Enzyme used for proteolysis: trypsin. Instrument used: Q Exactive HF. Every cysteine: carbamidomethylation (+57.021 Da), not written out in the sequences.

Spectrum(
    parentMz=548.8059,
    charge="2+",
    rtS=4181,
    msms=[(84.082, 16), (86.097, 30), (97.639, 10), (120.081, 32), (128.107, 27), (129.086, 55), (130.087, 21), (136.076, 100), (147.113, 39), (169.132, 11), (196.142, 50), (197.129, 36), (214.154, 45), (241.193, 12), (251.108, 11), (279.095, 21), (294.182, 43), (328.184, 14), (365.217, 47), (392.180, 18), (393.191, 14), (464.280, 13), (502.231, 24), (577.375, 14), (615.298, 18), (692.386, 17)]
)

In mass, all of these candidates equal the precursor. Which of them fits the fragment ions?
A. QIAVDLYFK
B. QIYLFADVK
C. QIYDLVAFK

C, that is, QIYDLVAFK.

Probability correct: 99%
Fragment annotation:
imm. K-17: 84.082
imm. L/I: 86.097
imm. F: 120.081
y1-17: 130.087
imm. Y: 136.076
y1: 147.113
a2: 214.154
internal YD: 279.095
y2: 294.182
internal DLV: 328.184
y3: 365.217
internal IYD: 392.180
y4: 464.280
b4-18: 502.231
y5: 577.375
y6: 692.386